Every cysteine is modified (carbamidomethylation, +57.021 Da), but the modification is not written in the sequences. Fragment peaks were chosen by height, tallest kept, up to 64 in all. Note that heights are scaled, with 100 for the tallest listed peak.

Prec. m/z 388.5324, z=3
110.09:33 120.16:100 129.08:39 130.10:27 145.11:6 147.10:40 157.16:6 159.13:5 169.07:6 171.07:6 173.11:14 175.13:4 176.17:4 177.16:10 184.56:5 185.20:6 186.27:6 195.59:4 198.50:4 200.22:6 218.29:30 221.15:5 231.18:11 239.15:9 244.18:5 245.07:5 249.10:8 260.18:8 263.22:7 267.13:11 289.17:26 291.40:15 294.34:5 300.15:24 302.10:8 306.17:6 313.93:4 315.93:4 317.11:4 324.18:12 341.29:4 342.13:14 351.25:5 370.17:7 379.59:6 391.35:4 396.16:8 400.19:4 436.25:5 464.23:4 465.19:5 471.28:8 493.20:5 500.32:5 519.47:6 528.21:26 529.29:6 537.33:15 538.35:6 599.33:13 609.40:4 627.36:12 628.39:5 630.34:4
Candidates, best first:
#1 GFHEGVFTAAK, high
Mods: none | Error: -1.5 ppm | Matched intensity: 53% | Backbone bonds with an ion: 6 of 10 | Neutral mass: 1162.575 Da | Order taken from the database: G1-H3, E4-G5, F7-T8
Explained peaks: F immonium 120.16, y1 147.10, y1-H2O 129.08, H immonium 110.09, y2 218.29, b5 528.21, y3 289.17, y5 537.33, b3 342.13, b3-H2O 324.18, b6 627.36, a2 177.16, y5-H2O²⁺ 260.18, b5 isotope 529.29, y5 isotope 538.35, b6 isotope 628.39

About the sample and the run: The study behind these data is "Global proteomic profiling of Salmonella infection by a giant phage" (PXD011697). The sample analysed here came from Salmonella phage SPN3US. Proteolysis: trypsin. Acquired on Orbitrap Fusion Lumos. Fragment tolerance: 0.5 m/z.